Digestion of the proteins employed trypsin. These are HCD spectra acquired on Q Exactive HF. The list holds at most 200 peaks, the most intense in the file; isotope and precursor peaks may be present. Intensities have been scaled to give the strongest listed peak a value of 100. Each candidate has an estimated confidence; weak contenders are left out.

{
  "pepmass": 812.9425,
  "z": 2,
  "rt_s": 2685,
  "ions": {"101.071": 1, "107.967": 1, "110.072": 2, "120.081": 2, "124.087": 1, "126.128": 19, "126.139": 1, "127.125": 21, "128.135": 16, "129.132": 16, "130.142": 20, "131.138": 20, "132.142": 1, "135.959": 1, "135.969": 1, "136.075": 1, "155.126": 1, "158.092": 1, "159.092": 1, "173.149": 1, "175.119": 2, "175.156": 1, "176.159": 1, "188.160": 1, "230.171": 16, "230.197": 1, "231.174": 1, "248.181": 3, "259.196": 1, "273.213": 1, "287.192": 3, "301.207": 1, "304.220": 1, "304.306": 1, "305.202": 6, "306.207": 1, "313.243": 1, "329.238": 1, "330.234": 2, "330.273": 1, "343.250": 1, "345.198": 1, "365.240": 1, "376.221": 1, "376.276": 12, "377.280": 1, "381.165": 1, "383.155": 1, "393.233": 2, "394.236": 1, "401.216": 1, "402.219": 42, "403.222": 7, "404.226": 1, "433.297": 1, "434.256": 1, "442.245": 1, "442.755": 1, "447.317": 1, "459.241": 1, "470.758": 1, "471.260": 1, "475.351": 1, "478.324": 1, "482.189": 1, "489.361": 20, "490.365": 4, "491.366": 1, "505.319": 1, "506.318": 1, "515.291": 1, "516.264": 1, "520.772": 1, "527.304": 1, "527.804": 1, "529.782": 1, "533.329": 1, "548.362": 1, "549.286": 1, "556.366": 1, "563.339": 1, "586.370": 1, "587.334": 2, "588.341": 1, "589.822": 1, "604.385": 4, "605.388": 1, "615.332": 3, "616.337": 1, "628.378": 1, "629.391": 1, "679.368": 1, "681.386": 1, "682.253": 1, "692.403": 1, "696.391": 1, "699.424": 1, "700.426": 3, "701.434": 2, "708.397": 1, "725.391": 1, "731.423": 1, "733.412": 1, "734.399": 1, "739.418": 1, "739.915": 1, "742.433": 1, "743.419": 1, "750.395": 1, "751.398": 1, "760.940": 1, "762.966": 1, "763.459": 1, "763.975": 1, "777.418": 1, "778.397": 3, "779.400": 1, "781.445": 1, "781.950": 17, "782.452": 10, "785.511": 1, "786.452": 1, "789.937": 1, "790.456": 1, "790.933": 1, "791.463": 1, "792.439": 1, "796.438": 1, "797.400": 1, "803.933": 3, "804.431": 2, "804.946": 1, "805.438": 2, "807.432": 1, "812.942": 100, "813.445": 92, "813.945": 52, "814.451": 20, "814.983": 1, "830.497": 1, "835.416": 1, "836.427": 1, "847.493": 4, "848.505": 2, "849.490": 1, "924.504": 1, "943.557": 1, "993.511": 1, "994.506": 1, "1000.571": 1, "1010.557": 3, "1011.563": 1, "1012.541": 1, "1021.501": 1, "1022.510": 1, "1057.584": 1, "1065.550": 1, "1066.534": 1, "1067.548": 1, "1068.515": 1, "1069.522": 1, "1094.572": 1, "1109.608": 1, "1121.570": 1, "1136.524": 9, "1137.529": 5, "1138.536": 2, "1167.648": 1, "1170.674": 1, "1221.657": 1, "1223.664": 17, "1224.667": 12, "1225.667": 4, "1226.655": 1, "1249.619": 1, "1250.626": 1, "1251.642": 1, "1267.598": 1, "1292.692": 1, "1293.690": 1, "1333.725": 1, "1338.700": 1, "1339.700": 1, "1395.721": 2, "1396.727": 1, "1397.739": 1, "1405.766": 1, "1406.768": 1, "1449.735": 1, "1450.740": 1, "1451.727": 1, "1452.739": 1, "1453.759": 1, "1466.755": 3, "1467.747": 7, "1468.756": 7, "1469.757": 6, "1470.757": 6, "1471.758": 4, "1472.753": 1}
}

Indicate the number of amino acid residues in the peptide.
It contains 11 residues.

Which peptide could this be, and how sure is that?
[+229.1629]-GN[+0.9840]GGVYGWDLK[+229.1629]
Probability correct: 99%

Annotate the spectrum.
y1 = 376.276, y2 = 489.361, y3 = 604.385, y4 = 790.456, y5 = 847.493, y6 = 1010.557, y7 = 1109.608, y9 = 1223.664, y10 = 1338.700, b1 = 287.192, b2 = 402.219, b3 = 459.241, b4 = 516.264, b5 = 615.332, b6 = 778.397, b7 = 835.416, b8 = 1021.501, b9 = 1136.524, b10 = 1249.619, y3-H2O = 586.370, y6-NH3 = 993.511, a1 = 259.196, a5 = 587.334, prec-H2O++ = 803.933, prec++ = 812.942, Imm-Y = 136.075, Imm-W = 159.092, whole tag = 230.171, reporter = 126.128, reporter = 127.125, reporter = 128.135, reporter = 129.132, reporter = 130.142, reporter = 131.138, reporter isotope = 132.142, whole tag isotope = 231.174, y1 isotope = 377.280, b2 isotope = 403.222, b2 2nd isotope = 404.226, y2 isotope = 490.365, y2 2nd isotope = 491.366, a5 isotope = 588.341, y3 isotope = 605.388, b5 isotope = 616.337, b6 isotope = 779.400, y4 isotope = 791.463, prec-H2O++ isotope = 804.431, prec++ isotope = 813.445, prec++ 2nd isotope = 813.945, prec++ 3rd isotope = 814.451, b7 isotope = 836.427, y6 isotope = 1011.563, b8 isotope = 1022.510, b9 isotope = 1137.529, b9 2nd isotope = 1138.536, y9 isotope = 1224.667, y9 2nd isotope = 1225.667, b10 isotope = 1250.626, y10 isotope = 1339.700

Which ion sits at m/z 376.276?
The ion at m/z 376.276 is y1, corresponding to the last residue (K), charge 1+.

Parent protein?
Dolichol-phosphate mannosyltransferase subunit 1 (rCG_32280, A6JXN6), residues 150 to 160; number of other genes with the same peptide: 1.

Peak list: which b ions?
b1, b2, b3, b4, b5, b6, b7, b8, b9 and b10.